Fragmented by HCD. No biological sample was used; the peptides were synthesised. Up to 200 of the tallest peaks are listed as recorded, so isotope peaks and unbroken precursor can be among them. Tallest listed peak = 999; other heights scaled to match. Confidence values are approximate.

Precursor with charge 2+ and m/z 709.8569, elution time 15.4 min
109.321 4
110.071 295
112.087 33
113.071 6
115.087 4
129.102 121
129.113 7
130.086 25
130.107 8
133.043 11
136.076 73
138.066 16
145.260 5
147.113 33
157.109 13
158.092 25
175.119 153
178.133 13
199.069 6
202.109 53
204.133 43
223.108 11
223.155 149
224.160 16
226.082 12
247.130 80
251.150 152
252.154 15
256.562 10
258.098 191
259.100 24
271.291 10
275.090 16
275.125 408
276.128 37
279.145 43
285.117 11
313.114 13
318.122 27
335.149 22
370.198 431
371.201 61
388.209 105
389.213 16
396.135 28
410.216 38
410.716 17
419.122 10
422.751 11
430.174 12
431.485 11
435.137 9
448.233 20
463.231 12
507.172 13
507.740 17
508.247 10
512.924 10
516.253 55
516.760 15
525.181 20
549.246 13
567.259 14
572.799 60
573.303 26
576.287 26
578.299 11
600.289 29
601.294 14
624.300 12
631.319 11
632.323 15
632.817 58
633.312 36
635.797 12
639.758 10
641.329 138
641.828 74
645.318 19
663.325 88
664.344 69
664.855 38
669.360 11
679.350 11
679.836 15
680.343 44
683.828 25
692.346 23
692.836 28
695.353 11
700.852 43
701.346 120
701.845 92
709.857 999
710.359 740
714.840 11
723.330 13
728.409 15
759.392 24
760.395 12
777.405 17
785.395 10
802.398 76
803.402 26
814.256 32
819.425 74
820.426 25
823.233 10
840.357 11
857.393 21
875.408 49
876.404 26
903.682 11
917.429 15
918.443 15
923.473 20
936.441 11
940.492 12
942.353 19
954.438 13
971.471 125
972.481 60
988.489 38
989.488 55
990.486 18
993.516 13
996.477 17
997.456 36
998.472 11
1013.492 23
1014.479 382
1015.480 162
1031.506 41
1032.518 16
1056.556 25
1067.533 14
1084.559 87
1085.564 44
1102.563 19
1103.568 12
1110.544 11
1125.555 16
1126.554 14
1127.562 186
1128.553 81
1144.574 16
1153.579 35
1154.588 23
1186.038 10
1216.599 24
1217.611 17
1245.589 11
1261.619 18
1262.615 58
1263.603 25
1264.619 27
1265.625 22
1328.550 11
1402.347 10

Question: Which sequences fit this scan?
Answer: HHLPDRSQLC[Carbamidomethyl]R - 99%

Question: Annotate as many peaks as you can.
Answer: imm(H) 110.07 | imm(R-NH3) 112.09 | imm(R) 129.11 | imm(C(cam)) 133.04 | y1-H2O 157.11 | y1-NH3 158.09 | y1 175.12 | internal HL-CO 223.16 | internal HL-CO isotope 224.16 | a2 247.13 | internal HL 251.15 | internal HL isotope 252.15 | b2 275.13 | b2 isotope 276.13 | y2-NH3 318.12 | y2 335.15 | b3-H2O 370.20 | b3-H2O isotope 371.20 | b3 388.21 | b3 isotope 389.21 | y6++ 410.22 | y6++ isotope 410.72 | y3 448.23 | internal HLPD 463.23 | y8-NH3++ 507.74 | y8-NH3++ isotope 508.25 | y8++ 516.25 | y8++ isotope 516.76 | y9++ 572.80 | y9++ isotope 573.30 | y4 576.29 | b5 600.29 | b5 isotope 601.29 | y10-H2O++ 632.32 | y10-NH3++ 632.82 | y10++ 641.33 | y10++ isotope 641.83 | y5-H2O 645.32 | y5 663.33 | prec-H2O++ 700.85 | prec-NH3++ 701.35 | prec-NH3++ isotope 701.85 | prec++ 709.86 | prec++ isotope 710.36 | y6-NH3 802.40 | y6-NH3 isotope 803.40 | y6 819.43 | y6 isotope 820.43 | y7-NH3 917.43 | b8 971.47 | b8 isotope 972.48 | y8-H2O 1013.49 | y8-NH3 1014.48 | y8-NH3 isotope 1015.48 | y8 1031.51 | y8 isotope 1032.52 | b9-NH3 1067.53 | b9 1084.56 | b9 isotope 1085.56 | y9-NH3 1127.56 | y10-NH3 1264.62 | y10-NH3 isotope 1265.63